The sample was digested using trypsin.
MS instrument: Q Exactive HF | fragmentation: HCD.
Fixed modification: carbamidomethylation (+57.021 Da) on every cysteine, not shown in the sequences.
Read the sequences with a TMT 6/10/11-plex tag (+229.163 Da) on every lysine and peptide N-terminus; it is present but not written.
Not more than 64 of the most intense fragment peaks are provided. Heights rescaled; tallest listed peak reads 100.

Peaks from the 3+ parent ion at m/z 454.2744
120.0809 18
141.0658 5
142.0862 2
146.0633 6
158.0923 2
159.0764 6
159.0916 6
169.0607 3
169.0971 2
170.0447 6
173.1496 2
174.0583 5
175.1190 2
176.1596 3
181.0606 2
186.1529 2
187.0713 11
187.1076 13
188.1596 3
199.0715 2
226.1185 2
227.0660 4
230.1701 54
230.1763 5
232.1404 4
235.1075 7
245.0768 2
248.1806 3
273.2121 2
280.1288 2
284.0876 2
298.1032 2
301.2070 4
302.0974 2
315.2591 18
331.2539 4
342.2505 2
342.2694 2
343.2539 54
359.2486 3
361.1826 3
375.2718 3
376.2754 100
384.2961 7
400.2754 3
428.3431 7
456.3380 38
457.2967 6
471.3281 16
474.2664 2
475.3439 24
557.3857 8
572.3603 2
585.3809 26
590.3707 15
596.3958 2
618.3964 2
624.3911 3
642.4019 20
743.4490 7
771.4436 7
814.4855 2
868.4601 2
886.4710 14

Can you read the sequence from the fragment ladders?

The precursor's neutral mass is 1359.801 Da, given m/z 454.2744 and charge 3+.

Beginning at water plus a proton (19.018), read the y ions from the C-terminus:
y1 376.2754: +357.2576 = K(+229.16)
y2 475.3439: +99.0685 = V
y3 590.3707: +115.0268 = D
The gap from the last y ion to the whole peptide (MH+) is 770.44, which corresponds to a gap that this step does not resolve

The b series goes from the N-terminus, and its starting value is a proton (1.007):
b1 343.2539: +342.2466 = L/I with the terminal +229.16
b2 456.3380: +113.0841 = L/I
b3 585.3809: +129.0429 = E
b4 642.4019: +57.0210 = G
b5 771.4436: +129.0417 = E
b6 886.4710: +115.0274 = D
From: last b ion; to: whole peptide (MH+ - H2O); difference: 456.33 = a gap consistent with K(+229.16) + V

Peptide match LLEGEDVK; calc. mass 1359.802 Da. The ladders do not distinguish L from I.

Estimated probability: 99%
Peak labels: y1+ at 376.2754, b1+ at 343.2539, intact tag at 230.1701, b2+ at 456.3380, b3+ at 585.3809, y2+ at 475.3439, b4+ at 642.4019, a1+ at 315.2591, y3+ at 590.3707, b6+ at 886.4710, internal EG at 187.0713, a3+ at 557.3857, b5+ at 771.4436, a2+ at 428.3431, a5+ at 743.4490, internal EG-CO at 159.0764, internal ED-H2O at 227.0660, internal EG-H2O at 169.0607, b4-H2O+ at 624.3911, y1-NH3+ at 359.2486, y3-H2O+ at 572.3603, internal GED at 302.0974, internal GED-H2O at 284.0876, b6-H2O+ at 868.4601, internal ED at 245.0768